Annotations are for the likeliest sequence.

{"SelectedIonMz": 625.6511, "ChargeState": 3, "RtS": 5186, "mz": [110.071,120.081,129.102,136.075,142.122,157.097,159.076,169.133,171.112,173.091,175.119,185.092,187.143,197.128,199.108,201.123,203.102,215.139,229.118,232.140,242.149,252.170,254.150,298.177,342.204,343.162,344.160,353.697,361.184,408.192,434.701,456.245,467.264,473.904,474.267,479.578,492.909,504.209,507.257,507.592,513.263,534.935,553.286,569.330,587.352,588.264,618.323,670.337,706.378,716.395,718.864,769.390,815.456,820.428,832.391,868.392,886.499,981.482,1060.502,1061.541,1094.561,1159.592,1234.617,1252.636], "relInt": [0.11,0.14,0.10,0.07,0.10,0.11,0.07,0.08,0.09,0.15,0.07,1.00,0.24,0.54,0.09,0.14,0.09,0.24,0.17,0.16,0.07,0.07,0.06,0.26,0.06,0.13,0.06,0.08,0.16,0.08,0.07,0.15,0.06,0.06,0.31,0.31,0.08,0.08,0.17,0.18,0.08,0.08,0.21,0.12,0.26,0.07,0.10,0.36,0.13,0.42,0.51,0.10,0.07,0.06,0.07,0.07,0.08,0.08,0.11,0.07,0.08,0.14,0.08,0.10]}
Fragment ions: y1 (175.119); y2 (232.140); y3 (361.184); y4 (474.267); y5 (587.352); y6 (716.395); y7 (815.456); y8 (886.499); y11 (1159.592); b2 (229.118); b3 (342.204); b5 (588.264); b10 (1060.502); y3-NH3 (344.160); a2 (201.123)
Leading candidate: IDLMDKGTDAVEILEGR
Assignment confidence: 0.90
Chemical formula: C79H135N21O29S; Mass error: -7.5 ppm; Intensity explained: 23%; Bond coverage: 12 of 16; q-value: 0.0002; Residues whose order the peaks leave open: I1-D2, M4-D5, G7-D9

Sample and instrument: The biological source of the sample is Arabidopsis thaliana. Conditions of this sample: genotype: PRR9:PRR9-GFP transgenic; material: seedlings; treatment: blue light 40 µmol m-2 s-1; time: 5 h blue light from ZT0 (ZT5); medium: MS medium with 3% sucrose; extract: GFP-Trap immunoprecipitation of PRR9-GFP, on-bead trypsin digest. Proteolysis: trypsin. MS2 spectra: HCD, acquired on Orbitrap Fusion Lumos.